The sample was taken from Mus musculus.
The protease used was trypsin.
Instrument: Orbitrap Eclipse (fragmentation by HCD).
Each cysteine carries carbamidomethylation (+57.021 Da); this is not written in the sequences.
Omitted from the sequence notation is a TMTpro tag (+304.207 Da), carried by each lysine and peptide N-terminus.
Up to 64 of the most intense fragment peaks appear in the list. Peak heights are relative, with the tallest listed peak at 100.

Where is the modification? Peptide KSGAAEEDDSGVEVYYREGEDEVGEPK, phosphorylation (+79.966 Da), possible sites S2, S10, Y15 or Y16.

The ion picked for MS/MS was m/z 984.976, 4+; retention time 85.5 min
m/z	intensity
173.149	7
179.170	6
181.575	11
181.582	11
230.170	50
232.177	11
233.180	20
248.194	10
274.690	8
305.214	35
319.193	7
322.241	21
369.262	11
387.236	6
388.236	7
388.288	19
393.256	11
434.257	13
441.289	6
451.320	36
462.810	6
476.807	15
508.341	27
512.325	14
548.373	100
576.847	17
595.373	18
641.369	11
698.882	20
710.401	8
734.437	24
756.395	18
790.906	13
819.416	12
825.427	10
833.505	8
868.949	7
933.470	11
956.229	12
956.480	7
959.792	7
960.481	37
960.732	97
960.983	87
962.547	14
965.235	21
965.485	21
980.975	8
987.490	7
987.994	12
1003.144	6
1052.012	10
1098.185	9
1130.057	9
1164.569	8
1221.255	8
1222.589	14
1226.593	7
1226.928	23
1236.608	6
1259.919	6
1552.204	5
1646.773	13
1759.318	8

KSGAAEEDDS(+79.97)GVEVYYREGEDEVGEPK, modified at S10. Ion(s) y14^2+ at 987.490, y15^2+ at 1052.012 and y17^2+ at 1130.057: match for S10, no match for Y15. y14^2+ at 987.490, y15^2+ at 1052.012 and y17^2+ at 1130.057 will fit S10 but will not fit Y16. The modification must be on S10, not on S2, to fit b6^2+ at 576.847, b8^2+ at 698.882 and b9^2+ at 756.395.

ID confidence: 99%
Interpreted peaks:
274.690: y2^2+
305.214: intact tag
369.262: b1^2+
441.289: b3^2+
451.320: y1
476.807: b4^2+
512.325: b5^2+
548.373: y2
576.847: b6^2+
641.369: b7^2+
698.882: b8^2+
734.437: y4
756.395: b9^2+
790.906: b10-H3PO4^2+
819.416: b11-H3PO4^2+
833.505: y5
868.949: b12-H3PO4^2+
933.470: b13-H3PO4^2+
960.481: precursor-H3PO4^4+
960.732: precursor-H3PO4^4+ M+1
960.983: precursor-H3PO4^4+ M+2
962.547: y6
987.490: y14^2+
987.994: y14^2+ M+1
1052.012: y15^2+
1130.057: y17^2+
1164.569: y18-H3PO4^2+